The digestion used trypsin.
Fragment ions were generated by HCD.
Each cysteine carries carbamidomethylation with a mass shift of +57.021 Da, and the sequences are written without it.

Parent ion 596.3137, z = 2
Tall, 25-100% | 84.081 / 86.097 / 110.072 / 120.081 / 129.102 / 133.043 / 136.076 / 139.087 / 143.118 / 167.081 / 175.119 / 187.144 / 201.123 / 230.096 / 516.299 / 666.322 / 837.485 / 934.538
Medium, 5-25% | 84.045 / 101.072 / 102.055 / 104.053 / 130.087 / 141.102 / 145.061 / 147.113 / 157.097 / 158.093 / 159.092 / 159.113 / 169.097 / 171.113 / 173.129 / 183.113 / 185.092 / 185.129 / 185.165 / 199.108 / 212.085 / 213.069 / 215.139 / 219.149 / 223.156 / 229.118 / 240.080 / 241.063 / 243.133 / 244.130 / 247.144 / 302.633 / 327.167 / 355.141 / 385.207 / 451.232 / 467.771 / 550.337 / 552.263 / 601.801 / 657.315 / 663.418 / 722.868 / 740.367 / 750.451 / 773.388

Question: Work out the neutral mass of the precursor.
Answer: The expression (m/z − 1.00728) × 2 evaluates to 1190.613 Da.

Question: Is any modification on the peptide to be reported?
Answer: No modification to report.

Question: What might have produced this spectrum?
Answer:
- CPPSSLVYIR (confidence 99%)

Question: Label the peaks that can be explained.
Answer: 86.097 [L/I immonium], 133.043 [a1], 136.076 [Y immonium], 158.093 [y1-NH3], 175.119 [y1], 230.096 [a2], 240.080 [b2-H2O], 355.141 [b3], 385.207 [internal-PSSL], 467.771 [y8^2], 516.299 [y9^2], 550.337 [y4], 663.418 [y5], 750.451 [y6], 837.485 [y7], 934.538 [y8]

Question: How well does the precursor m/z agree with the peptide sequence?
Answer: Using the theoretical m/z of 596.3132, one obtains an error of +0.9 ppm.

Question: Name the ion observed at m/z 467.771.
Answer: At m/z 467.771: y8^2, corresponding to the last 8 residues (PSSLVYIR), charge 2+.